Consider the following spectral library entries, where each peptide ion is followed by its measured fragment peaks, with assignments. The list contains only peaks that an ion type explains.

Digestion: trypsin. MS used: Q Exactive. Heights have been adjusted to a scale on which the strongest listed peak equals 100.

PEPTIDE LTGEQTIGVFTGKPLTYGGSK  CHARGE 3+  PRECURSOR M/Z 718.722
102.056 : 8 "E immonium";
120.081 : 35 "F immonium";
129.103 : 49 "y(1)-18";
136.076 : 7 "Y immonium";
147.113 : 7 "y(1)";
159.077 : 16 "int TG";
186.124 : 16 "int GK";
187.072 : 14 "int GE";
187.144 : 46 "a(2)";
197.129 : 10 "b(2)-18";
212.104 : 14 "int QT-18";
215.140 : 23 "b(2)";
230.114 : 8 "int QT";
254.150 : 13 "b(3)-18";
272.161 : 10 "b(3)";
287.172 : 6 "int TGK";
288.119 : 8 "int TGE";
315.131 : 8 "int GEQ";
348.189 : 15 "y(4)";
383.193 : 9 "b(4)-18";
416.180 : 10 "int TGEQ";
511.253 : 18 "y(5)";
612.302 : 24 "y(6)";
725.384 : 7 "y(7)";
804.429 : 7 "y(8)-18";
822.438 : 100 "y(8)";
1007.554 : 23 "y(10)";
1108.602 : 23 "y(11)";
1255.675 : 43 "y(12)";
1411.763 : 43 "y(14)";
1524.839 : 12 "y(15)"
P(correct): 0.99

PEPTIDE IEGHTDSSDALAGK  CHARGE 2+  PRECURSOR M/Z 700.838
110.071 : 100 "H immonium";
129.102 : 69 "y(1)-18";
130.086 : 42 "y(1)-17";
147.113 : 25 "y(1)";
186.124 : 27 "y(2)-18";
204.134 : 100 "y(2)";
215.138 : 17 "a(2)";
243.135 : 11 "b(2)";
275.172 : 64 "y(3)";
459.290 : 19 "y(5)";
542.251 : 16 "y(11)-18^2+";
551.265 : 11 "y(11)^2+";
942.376 : 15 "b(9)";
964.458 : 24 "y(10)";
1013.404 : 27 "b(10)"
P(correct): 0.99

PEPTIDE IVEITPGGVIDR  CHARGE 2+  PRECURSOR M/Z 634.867
102.056 : 7 "E immonium";
175.120 : 38 "y(1)";
185.165 : 58 "a(2)";
197.129 : 9 "int IT-18";
201.124 : 10 "int VE-28";
213.161 : 41 "b(2)";
215.140 : 23 "int IT";
229.118 : 12 "int VE";
243.135 : 7 "int EI";
311.172 : 11 "int PGGV";
342.204 : 27 "b(3)";
616.343 : 9 "y(6)";
713.395 : 100 "y(7)";
814.444 : 32 "y(8)";
927.530 : 26 "y(9)";
1056.573 : 41 "y(10)"
P(correct): 0.99

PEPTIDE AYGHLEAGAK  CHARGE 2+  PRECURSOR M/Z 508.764
110.072 : 52 "H immonium";
129.103 : 48 "y(1)-18";
130.087 : 36 "y(1)-17";
136.076 : 100 "Y immonium";
147.113 : 34 "y(1)";
167.093 : 23 "int GH-28";
195.088 : 40 "int GH";
207.113 : 60 "a(2)";
218.150 : 11 "y(2)";
223.155 : 6 "int HL-28";
235.108 : 15 "b(2)";
251.151 : 8 "int HL";
257.162 : 5 "y(3)-18";
275.172 : 13 "y(3)";
308.173 : 13 "int GHL";
346.209 : 29 "y(4)";
358.152 : 8 "int YGH";
401.196 : 11 "a(4)";
429.190 : 10 "b(4)";
437.216 : 10 "int GHLE";
457.239 : 9 "y(5)-18";
475.253 : 24 "y(5)";
514.280 : 3 "a(5)";
542.273 : 5 "b(5)";
588.337 : 49 "y(6)";
671.316 : 8 "b(6)";
725.392 : 44 "y(7)";
782.420 : 54 "y(8)";
799.372 : 4 "b(8)"
P(correct): 0.99